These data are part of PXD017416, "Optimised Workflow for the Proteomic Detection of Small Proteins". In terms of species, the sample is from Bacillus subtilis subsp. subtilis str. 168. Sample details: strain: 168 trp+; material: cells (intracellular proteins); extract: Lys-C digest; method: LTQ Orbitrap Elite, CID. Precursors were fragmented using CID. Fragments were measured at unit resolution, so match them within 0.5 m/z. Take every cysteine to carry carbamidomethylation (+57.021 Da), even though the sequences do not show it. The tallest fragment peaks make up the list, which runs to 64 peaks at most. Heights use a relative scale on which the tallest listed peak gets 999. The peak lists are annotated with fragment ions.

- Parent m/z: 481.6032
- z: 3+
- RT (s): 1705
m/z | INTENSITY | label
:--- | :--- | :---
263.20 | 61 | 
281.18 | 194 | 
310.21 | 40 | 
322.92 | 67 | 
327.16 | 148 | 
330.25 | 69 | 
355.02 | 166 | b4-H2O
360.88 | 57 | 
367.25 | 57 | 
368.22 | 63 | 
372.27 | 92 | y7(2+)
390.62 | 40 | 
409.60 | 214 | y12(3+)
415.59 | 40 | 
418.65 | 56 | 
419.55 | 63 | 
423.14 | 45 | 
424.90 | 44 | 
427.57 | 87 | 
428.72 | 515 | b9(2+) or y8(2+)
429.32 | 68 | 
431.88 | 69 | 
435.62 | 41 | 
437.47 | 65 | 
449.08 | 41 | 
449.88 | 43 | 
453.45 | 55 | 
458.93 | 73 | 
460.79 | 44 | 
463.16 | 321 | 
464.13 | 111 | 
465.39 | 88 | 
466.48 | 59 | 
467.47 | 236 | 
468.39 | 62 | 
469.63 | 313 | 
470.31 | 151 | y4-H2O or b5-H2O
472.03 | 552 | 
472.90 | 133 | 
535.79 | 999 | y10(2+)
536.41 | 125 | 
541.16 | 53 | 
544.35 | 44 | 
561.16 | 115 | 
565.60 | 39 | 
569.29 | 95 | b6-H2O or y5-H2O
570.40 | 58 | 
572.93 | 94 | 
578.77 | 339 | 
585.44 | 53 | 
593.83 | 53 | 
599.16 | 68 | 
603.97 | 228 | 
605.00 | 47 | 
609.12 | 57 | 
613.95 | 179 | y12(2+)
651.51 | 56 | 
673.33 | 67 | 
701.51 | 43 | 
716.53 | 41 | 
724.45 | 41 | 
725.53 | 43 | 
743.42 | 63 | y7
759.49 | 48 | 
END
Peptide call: ESGVDVIVGVRQGK
P(correct): 90%
Mods: none | Share of listed intensity explained: 32% | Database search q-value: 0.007 | Protein match: Ketol-acid reductoisomerase (NADP(+)) (ilvC, P37253) | Position in protein: 38-51 | Species: Bacillus subtilis | Measured neutral mass: 1441.788 Da | Residues the ladder does not order: E1-S2, G3-V4, D5-I7, V8-K14